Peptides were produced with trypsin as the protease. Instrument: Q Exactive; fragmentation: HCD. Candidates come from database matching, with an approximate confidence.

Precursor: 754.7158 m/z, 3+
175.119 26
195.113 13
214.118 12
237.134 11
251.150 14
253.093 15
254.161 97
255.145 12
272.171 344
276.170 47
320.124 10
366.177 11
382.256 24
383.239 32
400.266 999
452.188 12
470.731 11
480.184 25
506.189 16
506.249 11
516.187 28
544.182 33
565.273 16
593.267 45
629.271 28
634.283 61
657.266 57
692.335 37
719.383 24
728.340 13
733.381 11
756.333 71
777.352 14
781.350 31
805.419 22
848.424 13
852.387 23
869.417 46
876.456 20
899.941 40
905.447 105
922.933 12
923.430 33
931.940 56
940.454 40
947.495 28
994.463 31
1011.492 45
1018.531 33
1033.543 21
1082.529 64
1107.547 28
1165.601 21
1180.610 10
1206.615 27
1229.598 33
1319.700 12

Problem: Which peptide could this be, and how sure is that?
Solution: GSM(+15.99)DHLVIAAAFKGEGFDPRK
Probability: 0.99

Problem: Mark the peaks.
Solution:
y3	400.266
y8	905.447
PR internal	254.161
b7	756.333
b11	1082.529
b6	657.266
b18++	931.940
FK internal	276.170
b8	869.417
b10	1011.492
b6-CH4SO	593.267
b9	940.454
b7-CH4SO	692.335
b18-NH3++	923.430
b5	544.182
b12	1229.598
b11-CH4SO	1018.531
y3-NH3	383.239
a5	516.187
a6	629.271
b10-CH4SO	947.495
b5-CH4SO	480.184
y6	719.383
y3-H2O	382.256
b8-CH4SO	805.419
y9	1033.543
b12-CH4SO	1165.601
b9-CH4SO	876.456
DH internal	253.093
HL internal	251.150
y7	848.424
a7	728.340
AAA internal	214.118
b18-H2O++	922.933
b10++	506.249
DHL internal	366.177
prec-CH4SO+++	733.381
b9++	470.731
y10	1180.610
GFD internal	320.124

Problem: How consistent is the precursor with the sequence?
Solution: The error is -0.3 ppm, given a calculated m/z of 754.7160.

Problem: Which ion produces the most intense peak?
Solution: The annotation at m/z 400.266 is y3, which stands for the last 3 residues (PRK), charge 1+.

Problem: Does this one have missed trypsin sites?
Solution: The number of missed sites is 2: after K13 and R20.

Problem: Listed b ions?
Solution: b5, b6, b7, b8, b9, b10, b11, b12 and b18.